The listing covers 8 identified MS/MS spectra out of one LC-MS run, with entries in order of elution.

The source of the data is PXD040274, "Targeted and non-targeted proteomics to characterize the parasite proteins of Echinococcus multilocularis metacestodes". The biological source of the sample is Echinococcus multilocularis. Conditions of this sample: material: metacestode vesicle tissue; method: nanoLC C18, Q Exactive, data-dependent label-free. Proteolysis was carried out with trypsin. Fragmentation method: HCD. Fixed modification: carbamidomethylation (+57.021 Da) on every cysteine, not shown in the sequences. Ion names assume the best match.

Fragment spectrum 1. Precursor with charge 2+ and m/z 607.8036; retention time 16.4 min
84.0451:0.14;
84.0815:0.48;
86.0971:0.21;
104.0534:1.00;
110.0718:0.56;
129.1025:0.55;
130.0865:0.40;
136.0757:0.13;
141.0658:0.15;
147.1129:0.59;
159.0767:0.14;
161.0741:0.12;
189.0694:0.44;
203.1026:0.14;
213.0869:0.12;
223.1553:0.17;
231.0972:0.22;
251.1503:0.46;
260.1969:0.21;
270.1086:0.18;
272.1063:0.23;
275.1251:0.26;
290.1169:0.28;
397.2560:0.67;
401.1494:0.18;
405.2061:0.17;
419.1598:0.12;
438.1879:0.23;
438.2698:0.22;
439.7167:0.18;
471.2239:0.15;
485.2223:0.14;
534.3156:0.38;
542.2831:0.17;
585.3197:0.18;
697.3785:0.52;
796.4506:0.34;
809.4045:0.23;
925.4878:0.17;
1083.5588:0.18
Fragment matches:
* 147.1129 = y1 +K
* 260.1969 = y2 +L
* 397.2560 = y3 +H
* 534.3156 = y4 +H
* 697.3785 = y5 +Y
* 796.4506 = y6 +V
* 925.4878 = y7 +E
* 1083.5588 = y9 +GT
* 542.2831 = y9²⁺
* 189.0694 = b2 +MG
* 290.1169 = b3 +T
* 419.1598 = b4 +E
* 129.1025 = y1-H2O
* 130.0865 = y1-NH3
* 272.1063 = b3-H2O
* 401.1494 = b4-H2O
* 161.0741 = a2
* 141.0658 = int(GT-H2O)
* 159.0767 = int(GT)
* 203.1026 = int(TE-CO)
* 213.0869 = int(TE-H2O)
* 223.1553 = int(HL-CO)
* 231.0972 = int(TE)
* 251.1503 = int(HL)
* 275.1251 = int(HH)
* 438.1879 = int(YHH)
* 84.0451 = E-H2O immonium
* 84.0815 = K-NH3 immonium
* 86.0971 = L/I immonium
* 104.0534 = M immonium
* 110.0718 = H immonium
* 136.0757 = Y immonium
Suggested sequence: MGTEVYHHLK 99%
Monoisotopic mass: 1213.5914 Da; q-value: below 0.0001; Protein match: Enolase (EmuJ_000514200, A0A068Y6F2); Location: 184-193

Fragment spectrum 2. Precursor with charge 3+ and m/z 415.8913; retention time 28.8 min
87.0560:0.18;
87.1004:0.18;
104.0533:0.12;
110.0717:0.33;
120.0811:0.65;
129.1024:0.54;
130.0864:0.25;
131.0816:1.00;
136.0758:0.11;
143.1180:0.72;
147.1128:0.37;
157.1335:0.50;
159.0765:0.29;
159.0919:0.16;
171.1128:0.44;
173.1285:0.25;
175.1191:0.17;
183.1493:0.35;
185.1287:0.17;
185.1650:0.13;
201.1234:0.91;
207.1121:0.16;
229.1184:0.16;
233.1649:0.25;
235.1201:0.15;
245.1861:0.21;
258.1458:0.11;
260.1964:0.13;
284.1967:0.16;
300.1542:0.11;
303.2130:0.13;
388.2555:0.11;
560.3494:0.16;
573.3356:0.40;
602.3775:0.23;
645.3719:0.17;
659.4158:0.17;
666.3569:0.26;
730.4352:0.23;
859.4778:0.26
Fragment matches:
* 147.1128 = y1 +K
* 303.2130 = y2 +R
* 602.3775 = y4 +WI
* 730.4352 = y5 +Q
* 859.4778 = y6 +E
* 159.0765 = b2 +SA
* 129.1024 = y1-H2O
* 130.0864 = y1-NH3
* 131.0816 = a2
* 300.1542 = int(ADI)
* 159.0919 = W immonium
Suggested sequence: SADIEQWIRK 99%
Monoisotopic mass: 1244.6513 Da; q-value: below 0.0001; Protein match: Protein disulfide-isomerase (EmuJ_001022300, A0A068YGS7); Location: 450-459

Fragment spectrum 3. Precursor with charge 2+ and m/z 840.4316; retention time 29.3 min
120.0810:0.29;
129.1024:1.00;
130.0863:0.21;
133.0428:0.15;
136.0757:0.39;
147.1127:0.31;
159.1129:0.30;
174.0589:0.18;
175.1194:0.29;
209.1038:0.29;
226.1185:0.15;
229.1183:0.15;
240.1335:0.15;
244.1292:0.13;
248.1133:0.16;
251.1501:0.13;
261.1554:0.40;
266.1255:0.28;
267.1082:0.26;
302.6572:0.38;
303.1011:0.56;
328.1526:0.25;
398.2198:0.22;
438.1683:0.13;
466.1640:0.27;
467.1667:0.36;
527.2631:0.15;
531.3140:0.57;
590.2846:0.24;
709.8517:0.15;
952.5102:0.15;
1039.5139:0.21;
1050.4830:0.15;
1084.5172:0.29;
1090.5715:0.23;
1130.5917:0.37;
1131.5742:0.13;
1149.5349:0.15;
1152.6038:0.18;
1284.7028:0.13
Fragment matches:
* 147.1127 = y1 +K
* 531.3140 = y5
* 1090.5715 = y10
* 209.1038 = b2 +HA
* 590.2846 = b5 +HML
* 1050.4830 = b9
* 1149.5349 = b10 +V
* 129.1024 = y1-H2O
* 130.0863 = y1-NH3
* 328.1526 = b3-H2O
* 120.0810 = F immonium
Suggested sequence: HAHMLPSEFVPLSSK 90%
Monoisotopic mass: 1678.8501 Da; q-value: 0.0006; Protein match: Zinc finger protein 598 (EmuJ_000921700, A0A068YGT5); Location: 74-88

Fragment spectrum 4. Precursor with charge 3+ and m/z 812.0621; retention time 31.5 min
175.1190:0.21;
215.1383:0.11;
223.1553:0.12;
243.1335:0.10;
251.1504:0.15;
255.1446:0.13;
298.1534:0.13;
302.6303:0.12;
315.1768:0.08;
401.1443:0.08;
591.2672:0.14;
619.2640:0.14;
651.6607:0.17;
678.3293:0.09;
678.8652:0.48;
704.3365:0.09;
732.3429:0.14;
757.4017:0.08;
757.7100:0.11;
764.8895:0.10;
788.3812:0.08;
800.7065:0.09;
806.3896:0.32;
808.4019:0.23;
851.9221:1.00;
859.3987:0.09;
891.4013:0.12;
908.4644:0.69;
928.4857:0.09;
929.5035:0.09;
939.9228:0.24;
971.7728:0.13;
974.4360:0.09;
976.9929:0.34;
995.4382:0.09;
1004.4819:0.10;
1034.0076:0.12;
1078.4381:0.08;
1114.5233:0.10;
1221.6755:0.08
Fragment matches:
* 175.1190 = y1 +R
* 678.8652 = y12²⁺
* 764.8895 = y14²⁺ +GD
* 808.4019 = y15²⁺ +S
* 851.9221 = y16²⁺ +S
* 908.4644 = y17²⁺ +L
* 976.9929 = y18²⁺ +H
* 1034.0076 = y19²⁺ +N
* 757.7100 = y21³⁺ +GF
* 619.2640 = b5
* 732.3429 = b6 +L
* 788.3812 = b14²⁺
* 255.1446 = y2-NH3
* 591.2672 = a5
* 806.3896 = precursor-NH3³⁺
* 223.1553 = int(HL-CO)
* 251.1504 = int(HL)
Suggested sequence: YGFNHLSSGDLLRDEVQSGSPR 90%
Monoisotopic mass: 2433.1673 Da; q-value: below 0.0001; Protein match: adenylate kinase (EmuJ_000114000, A0A087VYH7); Location: 33-54

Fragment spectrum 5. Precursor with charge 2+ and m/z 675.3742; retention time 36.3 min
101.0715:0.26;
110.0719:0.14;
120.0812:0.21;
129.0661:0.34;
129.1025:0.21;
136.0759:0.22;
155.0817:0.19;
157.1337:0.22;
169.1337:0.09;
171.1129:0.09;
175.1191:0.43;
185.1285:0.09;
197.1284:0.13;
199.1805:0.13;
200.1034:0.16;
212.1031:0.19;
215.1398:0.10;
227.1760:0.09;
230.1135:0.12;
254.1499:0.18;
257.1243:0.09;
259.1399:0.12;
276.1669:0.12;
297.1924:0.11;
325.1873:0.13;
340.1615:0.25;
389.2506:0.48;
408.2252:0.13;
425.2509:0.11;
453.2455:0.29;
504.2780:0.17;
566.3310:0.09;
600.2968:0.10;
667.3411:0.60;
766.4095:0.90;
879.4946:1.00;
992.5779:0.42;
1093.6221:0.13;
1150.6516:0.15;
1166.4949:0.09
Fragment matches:
* 175.1191 = y1 +R
* 276.1669 = y2 +T
* 389.2506 = y3 +I
* 504.2780 = y4 +D
* 667.3411 = y5 +Y
* 766.4095 = y6 +V
* 879.4946 = y7 +L
* 992.5779 = y8 +L
* 1093.6221 = y9 +T
* 1150.6516 = y10 +G
* 129.0661 = b2 +GA
* 200.1034 = b3 +A
* 257.1243 = b4 +G
* 259.1399 = y2-NH3
* 340.1615 = b5-H2O
* 453.2455 = b6-H2O
* 566.3310 = b7-H2O
* 101.0715 = a2
* 197.1284 = int(TL-H2O)
* 199.1805 = int(LL-CO)
* 212.1031 = int(AGT-H2O)
* 215.1398 = int(TL)
* 227.1760 = int(LL)
* 230.1135 = int(AGT)
* 136.0759 = Y immonium
Suggested sequence: GAAGTLLVYDITR 99%
Monoisotopic mass: 1348.7351 Da; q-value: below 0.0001; Protein match: Ras-related protein Rab-14 (EmuJ_000449500, A0A068Y4P5); Location: 122-134

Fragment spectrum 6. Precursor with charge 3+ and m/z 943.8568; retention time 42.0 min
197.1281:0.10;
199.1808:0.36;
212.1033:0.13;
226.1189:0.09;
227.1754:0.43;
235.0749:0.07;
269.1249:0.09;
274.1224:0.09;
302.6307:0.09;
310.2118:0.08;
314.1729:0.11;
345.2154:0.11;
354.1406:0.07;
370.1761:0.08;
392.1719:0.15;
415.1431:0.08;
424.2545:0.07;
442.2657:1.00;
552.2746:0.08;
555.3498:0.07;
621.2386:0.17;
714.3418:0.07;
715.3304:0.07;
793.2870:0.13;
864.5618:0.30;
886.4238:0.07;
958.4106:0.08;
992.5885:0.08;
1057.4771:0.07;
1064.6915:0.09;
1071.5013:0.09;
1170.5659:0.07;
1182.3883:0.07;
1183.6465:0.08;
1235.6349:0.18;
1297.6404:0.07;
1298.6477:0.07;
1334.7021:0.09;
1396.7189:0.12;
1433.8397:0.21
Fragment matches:
* 345.2154 = y3 +PTK
* 442.2657 = y4 +P
* 555.3498 = y5 +L
* 864.5618 = y8 +PVL
* 1064.6915 = y10 +SL
* 1433.8397 = y14
* 227.1754 = b2 +LL
* 1297.6404 = b12
* 1396.7189 = b13 +V
* 424.2545 = y4-H2O
* 199.1808 = a2
* 197.1281 = int(VP)
* 212.1033 = int(PN)
* 269.1249 = int(PNG)
* 310.2118 = int(LPV)
* 1298.6477 = b12 13C
Suggested sequence: LLIGDGKEDLENVPNGTSLPVLLPPTK 90%
Monoisotopic mass: 2828.5535 Da; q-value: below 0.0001; Protein match: diphthine methyl ester synthase (EmuJ_000439900, A0A068XXL1); Location: 296-322

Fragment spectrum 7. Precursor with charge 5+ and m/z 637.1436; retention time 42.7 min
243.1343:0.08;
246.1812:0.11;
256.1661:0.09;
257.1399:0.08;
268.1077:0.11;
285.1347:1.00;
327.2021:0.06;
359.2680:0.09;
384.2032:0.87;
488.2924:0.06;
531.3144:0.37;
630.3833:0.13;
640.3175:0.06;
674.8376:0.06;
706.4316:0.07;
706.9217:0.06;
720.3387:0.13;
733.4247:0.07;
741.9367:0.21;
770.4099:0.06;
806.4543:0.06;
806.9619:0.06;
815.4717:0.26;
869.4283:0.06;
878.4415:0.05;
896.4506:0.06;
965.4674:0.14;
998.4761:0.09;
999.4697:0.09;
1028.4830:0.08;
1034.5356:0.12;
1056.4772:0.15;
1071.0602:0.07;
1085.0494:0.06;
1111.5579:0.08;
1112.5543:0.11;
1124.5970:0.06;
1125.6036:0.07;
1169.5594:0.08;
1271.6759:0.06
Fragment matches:
* 246.1812 = y2 +VK
* 359.2680 = y3 +L
* 531.3144 = y5 +GD
* 630.3833 = y6 +V
* 741.9367 = y14²⁺
* 815.4717 = y15²⁺ +F
* 1124.5970 = y20²⁺
* 285.1347 = b2 +FH
* 384.2032 = b3 +V
* 720.3387 = b12²⁺
* 1125.6036 = b19²⁺
* 733.4247 = y14-NH3²⁺
* 806.9619 = y15-NH3²⁺
* 257.1399 = a2
Suggested sequence: FHVPLPSRDETCIFALRPLSNTVGDLVK 90%
Monoisotopic mass: 3180.6754 Da; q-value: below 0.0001; Protein match: Calcium uniporter protein (A0A068Y265); Location: 50-77

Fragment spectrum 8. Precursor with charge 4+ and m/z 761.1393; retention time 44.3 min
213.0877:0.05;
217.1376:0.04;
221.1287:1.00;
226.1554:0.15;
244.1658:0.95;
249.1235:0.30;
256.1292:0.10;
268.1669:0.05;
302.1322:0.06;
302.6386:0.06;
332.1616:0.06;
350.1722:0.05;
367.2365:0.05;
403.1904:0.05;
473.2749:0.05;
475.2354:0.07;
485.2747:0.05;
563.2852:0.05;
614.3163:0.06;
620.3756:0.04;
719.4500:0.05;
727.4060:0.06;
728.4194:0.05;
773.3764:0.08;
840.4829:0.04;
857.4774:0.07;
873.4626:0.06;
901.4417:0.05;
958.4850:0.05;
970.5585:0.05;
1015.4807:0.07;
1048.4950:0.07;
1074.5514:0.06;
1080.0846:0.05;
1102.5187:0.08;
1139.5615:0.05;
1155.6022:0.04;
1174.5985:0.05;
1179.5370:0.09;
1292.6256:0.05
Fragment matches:
* 244.1658 = y2 +PK
* 857.4774 = y7
* 970.5585 = y8 +L
* 1080.0846 = y18²⁺
* 249.1235 = b2 +TF
* 350.1722 = b3 +T
* 226.1554 = y2-H2O
* 332.1616 = b3-H2O
* 221.1287 = a2
* 213.0877 = int(DP)
* 485.2747 = int(QLKD)
Suggested sequence: TFTTAETMTNAQFAKEWLLEQLKDPK 90%
Monoisotopic mass: 3040.5216 Da; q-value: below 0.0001; Protein match: Glucose-6-phosphate isomerase (PGI, A7LKP5); Location: 203-228